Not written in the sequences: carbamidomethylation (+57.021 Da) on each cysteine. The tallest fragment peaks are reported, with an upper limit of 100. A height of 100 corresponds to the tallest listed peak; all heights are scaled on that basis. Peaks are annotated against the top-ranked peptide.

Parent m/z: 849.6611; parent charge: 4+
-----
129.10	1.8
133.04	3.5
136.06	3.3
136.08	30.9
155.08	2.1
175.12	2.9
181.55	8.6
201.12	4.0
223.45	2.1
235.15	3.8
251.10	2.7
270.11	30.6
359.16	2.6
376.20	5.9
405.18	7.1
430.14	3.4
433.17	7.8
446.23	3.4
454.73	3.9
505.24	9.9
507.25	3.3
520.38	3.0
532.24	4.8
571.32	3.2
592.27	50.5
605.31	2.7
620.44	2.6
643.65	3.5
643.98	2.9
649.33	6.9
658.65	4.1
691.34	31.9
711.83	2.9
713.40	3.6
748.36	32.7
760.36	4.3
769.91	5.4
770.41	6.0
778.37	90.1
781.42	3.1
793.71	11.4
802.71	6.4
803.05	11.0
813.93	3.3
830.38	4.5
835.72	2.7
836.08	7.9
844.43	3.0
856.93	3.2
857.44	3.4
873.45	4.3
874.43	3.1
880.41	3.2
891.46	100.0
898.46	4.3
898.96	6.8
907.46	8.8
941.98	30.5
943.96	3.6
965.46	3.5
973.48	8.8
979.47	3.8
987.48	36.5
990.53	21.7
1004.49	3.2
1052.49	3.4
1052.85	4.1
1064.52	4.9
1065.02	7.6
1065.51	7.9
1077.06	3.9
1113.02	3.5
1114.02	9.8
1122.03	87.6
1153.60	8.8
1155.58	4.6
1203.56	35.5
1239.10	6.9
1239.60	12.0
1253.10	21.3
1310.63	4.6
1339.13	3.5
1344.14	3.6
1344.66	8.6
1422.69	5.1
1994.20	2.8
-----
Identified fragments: Imm-C(cam) at 133.04, Imm-Y at 136.08, int. PG at 155.08, y1 at 175.12, int. LS at 201.12, int. PGD at 270.11, y3 at 376.20, int. CPGD at 430.14, int. PGDY at 433.17, y8^2+ at 446.23, b8^2+ at 454.73, y4 at 505.24, int. PGDYV at 532.24, y5 at 592.27, b16^3+ at 605.31, b17^3+ at 658.65, y6 at 691.34, b20^3+ at 748.36, y7-H2O at 760.36, b13^2+ at 769.91, b13^2+ iso1 at 770.41, y7 at 778.37, b21^3+ at 802.71, b21^3+ iso1 at 803.05, y8-H2O at 873.45, y8-NH3 at 874.43, y8 at 891.46, b16-H2O^2+ at 898.46, b16-NH3^2+ at 898.96, b16^2+ at 907.46, b17^2+ at 987.48, y9 at 990.53, b19^2+ at 1064.52, b19^2+ iso1 at 1065.02, b20-H2O^2+ at 1113.02, b20^2+ at 1122.03, y10 at 1153.60, b21^2+ at 1203.56, b22^2+ at 1253.10, b24-H2O^2+ at 1344.14, y13 at 1422.69
Leading candidate: LQGQRHGMFLVRDSSTCPGDYVLSVSENSR (high, 99%)
Molecular formula: C142H227N45O48S2 | Monoisotopic mass: 3394.6147 Da | Explained intensity: 75% | Cleavages seen: 14 of 29 | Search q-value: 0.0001 | Protein: Crk-like protein (CRKL, P46109) | Residues: 28-57 | Protein's organism: Homo sapiens | Measured neutral mass: 3394.615 Da

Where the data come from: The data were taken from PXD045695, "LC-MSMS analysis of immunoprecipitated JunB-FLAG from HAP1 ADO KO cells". The sample was sourced from Homo sapiens. The study asks whether N-terminal cysteine proteins are acetylated by NatA or oxidised by the oxygen-sensing enzyme ADO. Here, FLAG-tagged JunB was immunoprecipitated from ADO knockout HAP1 cells treated with control siRNA or siRNA against NAA10 or NAA20, with two biological replicates each. The JunB N-terminal acetylation status was then determined by LC-MS/MS. Sample conditions: strain: HAP1; material: cells; genotype: ADO knockout, transfected with JUNB-FLAG plasmid; health: chronic myelogenous leukemia derived cell line; treatment: non-targeting control siRNA; dose: 25 nM siRNA; medium: IMDM; extract: JUNB-FLAG immunoprecipitation (Flag-Trap), Arg-C digest. Fragmentation by HCD; spectra measured on Orbitrap Eclipse.